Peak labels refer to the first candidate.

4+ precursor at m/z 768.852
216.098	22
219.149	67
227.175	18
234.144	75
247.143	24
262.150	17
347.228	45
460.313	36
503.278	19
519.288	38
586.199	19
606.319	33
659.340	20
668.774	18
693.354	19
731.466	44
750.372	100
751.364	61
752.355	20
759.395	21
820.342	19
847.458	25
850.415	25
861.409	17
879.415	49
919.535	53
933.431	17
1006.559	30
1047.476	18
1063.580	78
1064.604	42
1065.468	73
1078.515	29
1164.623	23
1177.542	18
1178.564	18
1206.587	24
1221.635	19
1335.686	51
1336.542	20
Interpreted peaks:
- 262.150: y2
- 519.288: y5
- 606.319: y6
- 693.354: y7
- 750.372: y8
- 879.415: y9
- 1178.564: y12
- 247.143: b2
- 861.409: y9-H2O
- 1047.476: y11-H2O
- 219.149: a2
- 216.098: internal SAG
- 586.199: internal PEDED
Putative IDs:
#1 VFPGFPHSQPEDEDPSAGLGEEGSSGSLSR, highly likely
Elemental formula: C131H194N36O50
Theoretical neutral mass: 3071.3745 Da
Intensity explained: 32%
Bonds covered: 8 of 29
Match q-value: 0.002
Organism: Mus musculus
Measured neutral mass: 3071.379 Da

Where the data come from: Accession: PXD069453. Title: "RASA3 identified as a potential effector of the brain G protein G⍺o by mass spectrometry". Sample species: Mus musculus. Recorded for this sample: material: whole brain lysate immunoprecipitate; treatment: anti-Gαo IP, GDP; dose: 100 µM nucleotide; extract: gel plug in-gel tryptic digest. enzyme=trypsin. Instrument: Q Exactive Plus.